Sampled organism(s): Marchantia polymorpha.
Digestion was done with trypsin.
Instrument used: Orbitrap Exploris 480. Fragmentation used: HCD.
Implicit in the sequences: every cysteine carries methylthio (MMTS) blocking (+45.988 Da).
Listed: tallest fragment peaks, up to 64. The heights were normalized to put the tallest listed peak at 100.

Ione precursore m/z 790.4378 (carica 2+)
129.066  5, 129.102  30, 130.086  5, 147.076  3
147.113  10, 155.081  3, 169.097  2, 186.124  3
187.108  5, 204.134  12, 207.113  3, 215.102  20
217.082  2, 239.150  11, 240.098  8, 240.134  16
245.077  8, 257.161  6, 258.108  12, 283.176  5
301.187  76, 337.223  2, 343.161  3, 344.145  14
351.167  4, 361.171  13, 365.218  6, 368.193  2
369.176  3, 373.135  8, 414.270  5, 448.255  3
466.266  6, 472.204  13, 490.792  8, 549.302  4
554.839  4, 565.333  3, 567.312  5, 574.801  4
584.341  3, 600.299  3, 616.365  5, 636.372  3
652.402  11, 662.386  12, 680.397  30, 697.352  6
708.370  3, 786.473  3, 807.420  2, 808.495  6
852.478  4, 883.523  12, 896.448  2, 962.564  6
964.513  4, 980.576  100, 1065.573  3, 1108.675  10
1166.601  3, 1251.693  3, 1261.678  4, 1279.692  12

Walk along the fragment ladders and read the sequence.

The precursor has m/z 790.4378 and charge 2+, which gives a neutral mass of 1578.861 Da.

Beginning at water plus a proton (19.018), read the y ions from the C-terminus:
y1 147.113: +128.095 = K
y2 204.134: +57.021 = G
y3 301.187: +97.053 = P
y4 414.270: +113.083 = L/I
y6 616.365: +202.095 = a gap that fits A + M, or T + T (order open)
y8 786.473: +170.108 = a gap that fits A + V, or G + L/I (order open)
y9 883.523: +97.050 = P
y10 980.576: +97.053 = P
y11 1108.675: +128.099 = K
Intact peptide (MH+) less the final y ion: 471.19 = an unassigned stretch

b ions: N-terminus first, starting mass one proton (1.007):
b2 215.102: +214.095 = a gap that fits D + V (order open)
b3 344.145: +129.043 = E
b4 472.204: +128.059 = Q
b5 600.299: +128.095 = K
b6 697.352: +97.053 = P
b(n) 964.513: +267.161 = an unassigned stretch
b(n) 1166.601: +202.088 = a gap that fits A + M, or T + T (order open)
b(n) 1279.692: +113.091 = L/I
From the last b ion up to MH+ less water: 282.17 = an unassigned stretch

Partial sequence: [214.095 Da]EQKPP[170.108 Da][202.088 Da]LPGK. Each L may be isoleucine.

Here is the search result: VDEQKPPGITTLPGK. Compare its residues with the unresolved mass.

- VD: calculated 214.095, observed 214.095
- GI: calculated 170.106, observed 170.108
- TT: calculated 202.095, observed 202.088
Its calculated mass is 1578.862 Da, and the precursor gives 1578.861.

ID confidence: high, 99%
Annotation: [(980.576, "y10"), (301.187, "y3"), (129.102, "y1-H2O"), (215.102, "b2"), (344.145, "b3"), (472.204, "b4"), (204.134, "y2"), (1279.692, "b12"), (258.108, "int. EQ"), (883.523, "y9"), (147.113, "y1"), (1108.675, "y11"), (373.135, "int. DEQ"), (245.077, "int. DE"), (240.098, "int. EQ-H2O"), (490.792, "y10^2+"), (257.161, "int. QK"), (962.564, "y10-H2O"), (697.352, "b6"), (365.218, "int. PPGI"), (466.266, "int. PPGIT"), (414.270, "y4"), (187.108, "a2"), (616.365, "y6"), (283.176, "y3-H2O"), (567.312, "int. PPGITT"), (130.086, "y1-NH3"), (964.513, "b9"), (574.801, "b11-H2O^2+"), (554.839, "y11^2+"), (1261.678, "b12-H2O"), (600.299, "b5"), (786.473, "y8"), (1251.693, "a12"), (155.081, "int. PG"), (1166.601, "b11"), (186.124, "y2-H2O"), (217.082, "int. DE-CO")]